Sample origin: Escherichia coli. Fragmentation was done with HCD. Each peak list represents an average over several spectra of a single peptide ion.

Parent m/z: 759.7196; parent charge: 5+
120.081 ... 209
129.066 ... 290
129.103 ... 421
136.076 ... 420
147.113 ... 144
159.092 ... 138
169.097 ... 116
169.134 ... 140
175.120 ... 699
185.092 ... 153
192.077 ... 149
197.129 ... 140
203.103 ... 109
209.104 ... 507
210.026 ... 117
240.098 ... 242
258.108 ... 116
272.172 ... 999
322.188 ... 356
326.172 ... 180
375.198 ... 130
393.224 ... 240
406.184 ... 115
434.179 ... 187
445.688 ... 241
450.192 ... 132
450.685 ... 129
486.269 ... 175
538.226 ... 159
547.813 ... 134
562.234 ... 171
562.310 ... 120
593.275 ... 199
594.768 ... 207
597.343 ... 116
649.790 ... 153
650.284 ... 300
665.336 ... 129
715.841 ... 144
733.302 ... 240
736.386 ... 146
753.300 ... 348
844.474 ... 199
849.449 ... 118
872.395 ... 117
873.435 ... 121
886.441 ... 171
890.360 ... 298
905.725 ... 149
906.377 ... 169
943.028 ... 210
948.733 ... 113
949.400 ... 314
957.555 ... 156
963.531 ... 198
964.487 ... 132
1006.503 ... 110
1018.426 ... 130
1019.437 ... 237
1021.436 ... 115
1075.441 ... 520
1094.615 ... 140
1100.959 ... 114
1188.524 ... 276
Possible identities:
- E(pyro)QGHQGNTTETGGYHYSMEEM(ox)LQLGQHC(cam)SMAER: low, 50%
- E(pyro)QGHQGNTTETGGYHYSM(ox)EEMLQLGQHC(cam)SMAER: low, 40%
These differ only in where the modification sits.
From protein: Ribonuclease R (rnr, P21499)
Fragment assignments under the best match:
120.081 ... 209 "unknown"
129.066 ... 290 "unknown"
129.103 ... 421 "unknown"
136.076 ... 420 "immonium Y"
147.113 ... 144 "unknown"
159.092 ... 138 "unknown"
169.097 ... 116 "unknown"
169.134 ... 140 "unknown"
175.120 ... 699 "y1"
185.092 ... 153 "unknown"
192.077 ... 149 "unknown"
197.129 ... 140 "unknown"
203.103 ... 109 "unknown"
209.104 ... 507 "unknown"
210.026 ... 117 "unknown"
240.098 ... 242 "b2"
258.108 ... 116 "unknown"
272.172 ... 999 "unknown"
322.188 ... 356 "unknown"
326.172 ... 180 "unknown"
375.198 ... 130 "y3"
393.224 ... 240 "unknown"
406.184 ... 115 "a4"
434.179 ... 187 "b4"
445.688 ... 241 "y7++"
450.192 ... 132 "unknown"
450.685 ... 129 "unknown"
486.269 ... 175 "unknown"
538.226 ... 159 "y9++"
547.813 ... 134 "unknown"
562.234 ... 171 "b5"
562.310 ... 120 "unknown"
593.275 ... 199 "y5"
594.768 ... 207 "y10++"
597.343 ... 116 "unknown"
649.790 ... 153 "y11-H2O++"
650.284 ... 300 "y11-NH3++"
665.336 ... 129 "unknown"
715.841 ... 144 "unknown"
733.302 ... 240 "b7"
736.386 ... 146 "unknown"
753.300 ... 348 "y6"
844.474 ... 199 "unknown"
849.449 ... 118 "unknown"
872.395 ... 117 "unknown"
873.435 ... 121 "unknown"
886.441 ... 171 "unknown"
890.360 ... 298 "y7"
905.725 ... 149 "unknown"
906.377 ... 169 "b17-H2O++"
943.028 ... 210 "unknown"
948.733 ... 113 "unknown"
949.400 ... 314 "p++++"
957.555 ... 156 "unknown"
963.531 ... 198 "unknown"
964.487 ... 132 "unknown"
1006.503 ... 110 "unknown"
1018.426 ... 130 "y8"
1019.437 ... 237 "unknown"
1021.436 ... 115 "y26+++"
1075.441 ... 520 "y9"
1094.615 ... 140 "unknown"
1100.959 ... 114 "unknown"
1188.524 ... 276 "y10"